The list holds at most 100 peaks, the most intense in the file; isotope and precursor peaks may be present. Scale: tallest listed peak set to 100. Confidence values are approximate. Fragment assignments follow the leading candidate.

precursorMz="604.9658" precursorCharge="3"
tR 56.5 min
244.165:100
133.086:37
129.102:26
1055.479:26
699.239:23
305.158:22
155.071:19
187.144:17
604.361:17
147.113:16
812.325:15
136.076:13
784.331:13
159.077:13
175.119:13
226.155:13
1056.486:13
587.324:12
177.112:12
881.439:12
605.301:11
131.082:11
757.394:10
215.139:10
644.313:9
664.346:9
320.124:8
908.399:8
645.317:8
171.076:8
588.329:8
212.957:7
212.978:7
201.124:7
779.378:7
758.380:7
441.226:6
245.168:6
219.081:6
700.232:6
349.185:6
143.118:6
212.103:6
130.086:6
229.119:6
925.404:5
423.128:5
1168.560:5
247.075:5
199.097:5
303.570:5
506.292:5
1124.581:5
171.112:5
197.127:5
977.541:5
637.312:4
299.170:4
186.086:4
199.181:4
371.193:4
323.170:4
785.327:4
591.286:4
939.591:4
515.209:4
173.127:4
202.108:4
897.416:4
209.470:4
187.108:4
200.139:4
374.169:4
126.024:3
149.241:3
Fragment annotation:
mz,ion
147.113,y1
244.165,y2
664.346,y5
779.378,y6
1055.479,y8
1168.560,y9
159.077,b2
129.102,y1-H2O
130.086,y1-NH3
226.155,y2-H2O
515.209,b6-NH3
131.082,a2
299.170,int(ANL)
374.169,int(STAN)
423.128,int(DC(triox)R)
245.168,y2 isotope
1056.486,y8 isotope
Hits:
- ASSTANLIFEDC(triox)RIPK (prob. 85%)
PTMs: trioxidation on C12
Calculated monoisotopic mass: 1811.8724 Da
Error: +1.8 ppm
From protein: Short-chain specific acyl-CoA dehydrogenase, mitochondrial (ACADS, A0AAA9SUD1)
Residues: 241-256
Measured neutral mass: 1811.876 Da
Stretches of unproven order: A1-S2, S3-L7, F9-E10, C12-I14

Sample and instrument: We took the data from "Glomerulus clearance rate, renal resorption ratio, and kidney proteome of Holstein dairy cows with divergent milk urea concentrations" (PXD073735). Sample origin: Bos taurus. Sample conditions: strain: German Holstein; material: kidney cortex and medulla; medium: total mixed ration, 15% crude protein. The digesting enzyme was trypsin. Recorded on Q Exactive HF.